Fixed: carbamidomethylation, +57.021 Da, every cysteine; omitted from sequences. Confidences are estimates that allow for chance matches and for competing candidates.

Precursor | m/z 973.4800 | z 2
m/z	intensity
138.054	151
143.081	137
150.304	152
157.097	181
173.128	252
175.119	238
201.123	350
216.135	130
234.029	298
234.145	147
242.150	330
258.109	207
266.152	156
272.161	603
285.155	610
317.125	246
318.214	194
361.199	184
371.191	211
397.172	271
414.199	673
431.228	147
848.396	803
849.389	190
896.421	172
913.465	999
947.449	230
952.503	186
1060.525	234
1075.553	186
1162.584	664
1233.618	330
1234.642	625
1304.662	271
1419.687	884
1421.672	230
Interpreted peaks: y1 +R = 175.119, y2 +W = 361.199, y6 = 848.396, y7 +V = 947.449, y8 +K = 1075.553, y9 +S = 1162.584, y10 +A = 1233.618, y11 +A = 1304.662, y12 +D = 1419.687, b1 +(+43.01)-L = 157.097, b2 +Q = 285.155, b3 +E = 414.199, b3-17 = 397.172, AA internal = 143.081, VT-28 internal = 173.128, VT internal = 201.123, SK internal = 216.135, QE internal = 258.109, QEL internal = 371.191
Best hit: (+43.01)-LQELDAASKVTEQEWR, probability 99%
Monoisotopic mass: 1944.9541 Da
Cleavages seen: 12 of 15
Source protein: Clathrin light chain B (CLTB, P09497)
Position in protein: 114-129
Neutral mass: 1944.945 Da
Stretches of unproven order: T11-E14

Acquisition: Derived from Homo sapiens. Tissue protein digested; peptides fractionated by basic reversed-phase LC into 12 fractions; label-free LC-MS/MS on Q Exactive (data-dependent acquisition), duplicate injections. Experimental condition: material: lung tissue; clinical group: lung squamous cell carcinoma tumor; method: label-free LC-MS/MS, Q Exactive, basic reversed-phase fractionation; fraction: bRPLC fraction 01. The digest was prepared with trypsin. The fragments were produced by HCD.